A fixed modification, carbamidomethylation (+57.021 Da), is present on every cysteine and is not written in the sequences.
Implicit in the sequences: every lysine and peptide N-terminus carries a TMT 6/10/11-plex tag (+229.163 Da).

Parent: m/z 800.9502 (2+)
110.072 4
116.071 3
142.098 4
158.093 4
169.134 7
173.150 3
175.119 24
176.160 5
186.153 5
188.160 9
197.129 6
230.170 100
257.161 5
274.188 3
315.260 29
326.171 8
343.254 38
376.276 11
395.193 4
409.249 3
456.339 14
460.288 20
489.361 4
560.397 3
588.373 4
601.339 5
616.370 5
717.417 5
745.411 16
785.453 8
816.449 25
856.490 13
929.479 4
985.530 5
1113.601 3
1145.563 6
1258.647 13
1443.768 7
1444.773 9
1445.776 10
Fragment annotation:
ion	m/z
whole tag	230.17
b1	343.25
a1	315.26
b5	816.45
y1	175.12
y4	460.29
b4	745.41
b2	456.34
y8	856.49
y11	1258.65
y7	785.45
int. PVE	326.17
int. PV-CO	169.13
y10	1145.56
int. PV	197.13
y9	985.53
b3	616.37
y2-NH3	257.16
a4	717.42
y1-NH3	158.09
a3	588.37
y2	274.19
Suggested sequence: ILCEAPVESVVR
ID confidence: 99%
Modified residues: only the fixed ones | Elemental formula: C67[13C]4H122N17[15N]O21S | Theoretical neutral mass: 1599.8857 Da | Mass error: +0.1 ppm | Backbone bonds with an ion: 8 of 11 | Protein match: Aspartate--tRNA ligase, mitochondrial (Dars2, Q8BIP0) | Position in protein: 105-116

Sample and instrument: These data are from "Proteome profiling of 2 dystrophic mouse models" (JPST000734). The sample originates from Mus musculus. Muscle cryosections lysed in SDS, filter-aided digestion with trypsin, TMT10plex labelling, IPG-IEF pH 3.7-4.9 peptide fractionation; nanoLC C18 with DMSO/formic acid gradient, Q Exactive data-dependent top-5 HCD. Sample conditions: strain: C57BL/6 background; material: tibialis anterior muscle; health: mixed: healthy and Duchenne muscular dystrophy models; time: 16 weeks of age; multiplexed genotypes: wild type, mdx, mdx52 (3 mice each); fraction: IEF fraction 50. Digested with trypsin. The mass spectrometer used was Q Exactive, with HCD as the fragmentation method.